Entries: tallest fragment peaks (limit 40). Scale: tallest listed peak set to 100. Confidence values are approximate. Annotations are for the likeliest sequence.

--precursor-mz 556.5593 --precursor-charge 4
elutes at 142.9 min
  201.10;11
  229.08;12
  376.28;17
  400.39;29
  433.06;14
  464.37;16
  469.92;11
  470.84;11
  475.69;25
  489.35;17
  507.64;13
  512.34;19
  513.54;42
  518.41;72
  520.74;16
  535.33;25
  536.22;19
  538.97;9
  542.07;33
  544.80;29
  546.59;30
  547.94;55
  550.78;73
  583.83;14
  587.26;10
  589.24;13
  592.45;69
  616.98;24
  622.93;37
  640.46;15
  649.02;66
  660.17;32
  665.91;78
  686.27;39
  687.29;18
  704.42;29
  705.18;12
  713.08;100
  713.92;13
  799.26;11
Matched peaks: 201.10 is a2; 229.08 is b2; 376.28 is y1; 433.06 is y9+++; 464.37 is b8++; 470.84 is y6++; 475.69 is y10+++; 489.35 is y2; 513.54 is y11+++; 520.74 is b9++; 535.33 is y7++; 546.59 is y12+++; 587.26 is b5; 589.24 is y13+++; 592.45 is y8++; 622.93 is y14+++; 649.02 is y9++; 665.91 is y15+++; 686.27 is b6; 687.29 is b6 M+1; 713.08 is y10++; 799.26 is b7
Call: DLETQVIQLNEQVHSLK[+229.1629]
Est. probability: 99%
Modified residues: a TMT 6/10/11-plex tag on K17
Precursor error: -1.3 ppm
Bond coverage: 12 of 16
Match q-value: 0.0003
Taxon: Homo sapiens

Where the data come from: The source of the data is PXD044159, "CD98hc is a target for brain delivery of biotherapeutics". The sample under study is from Homo sapiens. The proteins were cleaved with trypsin. Mass spectrometer: Orbitrap Fusion. Fragmentation method: CID. Fragment m/z values are accurate only to about 0.5.